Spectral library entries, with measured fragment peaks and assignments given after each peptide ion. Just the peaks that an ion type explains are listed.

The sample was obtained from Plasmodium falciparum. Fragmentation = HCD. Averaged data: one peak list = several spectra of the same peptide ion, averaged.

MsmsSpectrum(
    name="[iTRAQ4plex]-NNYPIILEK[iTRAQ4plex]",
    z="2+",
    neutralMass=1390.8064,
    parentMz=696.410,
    mz_array=[136.0759, 145.1084, 183.1495, 199.1811, 211.1443, 227.1758, 231.1572, 250.1188, 259.1524, 261.1244, 278.1136, 291.2153, 324.2288, 345.2008, 373.1958, 375.1669, 402.2476, 420.2585, 437.3130, 508.2650, 533.3431, 536.2597, 633.3114, 646.4274, 746.3984, 759.5109, 856.5642, 859.4826, 1019.6290],
    intensity_array=[235, 345, 132, 34, 195, 33, 58, 27, 226, 37, 27, 1000, 184, 71, 349, 27, 150, 311, 43, 461, 388, 383, 42, 208, 87, 47, 376, 35, 34],
    ion=["imm(Y)", "whole tag", "int(PI-CO)", "int(II-CO)", "int(PI)", "int(II)", "a1", "int(NY-CO)", "b1", "int(YP)", "int(NY)", "y1", "int(PII)", "a2", "b2", "int(NYP)", "y2-H2O", "y2", "int(PIIL)", "a3", "y3", "b3", "b4", "y4", "b5", "y5", "y6", "b6", "y7"]
)
Estimated confidence: 99%

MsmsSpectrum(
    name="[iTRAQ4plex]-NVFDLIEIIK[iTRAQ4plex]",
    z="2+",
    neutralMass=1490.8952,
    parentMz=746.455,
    mz_array=[145.1089, 259.1520, 274.1875, 291.2147, 358.2208, 404.2993, 477.2939, 505.2908, 517.3823, 620.3163, 628.4153, 646.4279, 733.3986, 759.5129, 846.4840, 872.5944, 975.5283, 987.6213],
    intensity_array=[278, 104, 54, 1000, 77, 569, 63, 86, 229, 622, 60, 228, 196, 102, 68, 78, 48, 55],
    ion=["whole tag", "b1", "y1-NH3", "y1", "b2", "y2", "a3", "b3", "y3", "b4", "y4-H2O", "y4", "b5", "y5", "b6", "y6", "b7", "y7"]
)
Estimated confidence: 99%

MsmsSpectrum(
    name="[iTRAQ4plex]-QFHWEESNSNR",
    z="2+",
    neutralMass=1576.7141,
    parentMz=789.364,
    mz_array=[110.0718, 145.1089, 175.1198, 245.1745, 257.1401, 272.1369, 273.1696, 285.1363, 289.1633, 324.1485, 392.2439, 420.2373, 529.3035, 557.2969, 577.2719, 579.7540, 706.3140, 715.3827, 743.3802, 780.8516, 817.3456, 835.3572, 872.4232, 1003.4293, 1004.4111, 1021.4380, 1141.4745, 1158.4968, 1305.5654],
    intensity_array=[234, 651, 302, 194, 75, 93, 782, 137, 79, 80, 78, 287, 387, 353, 394, 88, 371, 125, 89, 312, 71, 569, 139, 72, 128, 1000, 84, 567, 466],
    ion=["imm(H)", "whole tag", "y1", "a1", "int(FH-CO)", "y2-NH3", "b1", "int(FH)", "y2", "int(HW)", "a2", "b2", "a3", "b3", "y5", "y9++", "y6", "a4", "b4", "prec-NH3++", "y7-H2O", "y7", "b5", "y8-H2O", "y8-NH3", "y8", "y9-NH3", "y9", "y10"]
)
Estimated confidence: 99%

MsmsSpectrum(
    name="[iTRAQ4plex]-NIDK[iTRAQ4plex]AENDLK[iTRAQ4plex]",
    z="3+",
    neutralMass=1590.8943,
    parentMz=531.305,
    mz_array=[145.1089, 259.1519, 291.2144, 380.2335, 404.2980, 415.7513, 480.2725, 487.2627, 519.3263, 525.3027, 525.6331, 537.2950, 553.3253, 594.8080, 610.8383, 633.3699, 651.3502, 667.3813, 762.4105, 833.4482],
    intensity_array=[303, 82, 1000, 137, 984, 90, 273, 455, 78, 184, 297, 132, 692, 717, 120, 197, 41, 263, 73, 78],
    ion=["whole tag", "b1", "y1", "b4++", "y2", "b5++", "b6++", "b3", "y3", "prec-H2O+++", "prec-NH3+++", "b7++", "y7++", "b8++", "y8++", "y4", "b9++", "y9++", "y5", "y6"]
)
Estimated confidence: 99%